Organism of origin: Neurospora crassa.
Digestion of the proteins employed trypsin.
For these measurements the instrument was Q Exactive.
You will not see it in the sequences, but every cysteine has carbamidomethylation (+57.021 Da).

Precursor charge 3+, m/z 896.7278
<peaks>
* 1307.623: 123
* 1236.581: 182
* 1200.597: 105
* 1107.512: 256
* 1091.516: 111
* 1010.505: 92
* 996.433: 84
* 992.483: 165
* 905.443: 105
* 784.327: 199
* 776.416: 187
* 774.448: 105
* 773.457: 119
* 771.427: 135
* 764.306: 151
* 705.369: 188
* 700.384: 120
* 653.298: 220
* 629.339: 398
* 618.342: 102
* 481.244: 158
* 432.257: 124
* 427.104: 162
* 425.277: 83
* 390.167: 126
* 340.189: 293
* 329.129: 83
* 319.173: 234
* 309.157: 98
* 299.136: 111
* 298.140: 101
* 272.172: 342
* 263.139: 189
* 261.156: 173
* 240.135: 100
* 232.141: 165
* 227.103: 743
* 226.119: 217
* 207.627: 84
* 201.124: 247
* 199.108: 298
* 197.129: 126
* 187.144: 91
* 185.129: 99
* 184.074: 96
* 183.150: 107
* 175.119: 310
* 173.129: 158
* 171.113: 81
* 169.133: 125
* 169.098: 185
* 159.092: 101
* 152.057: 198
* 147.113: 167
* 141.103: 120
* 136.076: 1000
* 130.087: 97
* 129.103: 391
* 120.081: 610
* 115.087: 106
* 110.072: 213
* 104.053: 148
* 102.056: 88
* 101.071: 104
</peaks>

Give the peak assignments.
101.07: imm Q, 102.06: imm E, 104.05: imm M, 159.09: imm W, 175.12: y1, 207.63: y4-18^2, 232.14: y2, 319.17: y3, 329.13: b3-98, 427.10: b3, 432.26: y4, 618.34: y5, 705.37: y6, 905.44: y8, 992.48: y9, 1107.51: y10, 1307.62: y12

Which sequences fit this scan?
NMT[+79.9663]PEPQTMSLASIDSEASWLSGR
ID confidence: highly likely, 90%
Alternatives: NMTPEPQTMS[+79.9663]LASIDSEASWLSGR, less likely, 5%

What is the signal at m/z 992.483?
mz=992.483; ion=y9; description=the last 9 residues (SEASWLSGR), charge 1+

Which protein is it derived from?
Uncharacterized protein (NCU06566, Q7S9H2), residues 594 to 617.

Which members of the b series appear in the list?
b3.

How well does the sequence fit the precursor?
The theoretical value, m/z 896.7276, yields a relative error of +0.3 ppm.